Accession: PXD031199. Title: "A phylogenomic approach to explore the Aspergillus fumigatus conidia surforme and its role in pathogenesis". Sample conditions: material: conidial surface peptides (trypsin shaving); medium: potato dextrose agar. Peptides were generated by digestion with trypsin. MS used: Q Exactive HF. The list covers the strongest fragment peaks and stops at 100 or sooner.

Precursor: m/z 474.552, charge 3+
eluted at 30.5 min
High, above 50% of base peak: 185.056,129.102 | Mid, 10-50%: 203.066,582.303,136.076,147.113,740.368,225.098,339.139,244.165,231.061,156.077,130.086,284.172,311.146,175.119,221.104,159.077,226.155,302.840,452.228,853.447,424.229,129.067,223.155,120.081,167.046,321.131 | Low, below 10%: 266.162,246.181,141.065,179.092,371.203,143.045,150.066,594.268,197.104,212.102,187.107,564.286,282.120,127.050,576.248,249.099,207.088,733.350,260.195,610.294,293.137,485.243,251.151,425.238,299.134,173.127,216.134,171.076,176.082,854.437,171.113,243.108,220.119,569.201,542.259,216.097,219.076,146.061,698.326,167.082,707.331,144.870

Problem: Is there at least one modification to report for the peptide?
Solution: Modifications to report: none.

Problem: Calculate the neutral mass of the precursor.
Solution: Evaluating 3 × (m/z − 1.00728) gives 1420.634 Da.

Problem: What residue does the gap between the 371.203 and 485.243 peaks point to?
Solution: Subtraction gives 114.040, which matches the residue mass of asparagine (N) (114.043).

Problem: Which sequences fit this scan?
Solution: DDGGSHIGTPNSHK (confidence 99%)

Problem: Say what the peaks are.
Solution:
129.102  y1-18
130.086  y1-17
147.113  y1
203.066  a2
231.061  b2
266.162  y2-18
282.120  int. GSH
284.172  y2
299.134  int. PNS
321.131  int. NSH-18
339.139  int. NSH
371.203  y3
485.243  y4
564.286  y5-18
582.303  y5
740.368  y7
853.447  y8

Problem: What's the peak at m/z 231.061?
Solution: The peak at m/z 231.061 is the ion b2, which here means the first 2 residues (DD), charge 1+.

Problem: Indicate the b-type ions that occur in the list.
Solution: b2.

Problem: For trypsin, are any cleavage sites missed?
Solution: None were missed.

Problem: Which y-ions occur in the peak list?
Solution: y1, y2, y3, y4, y5, y7 and y8.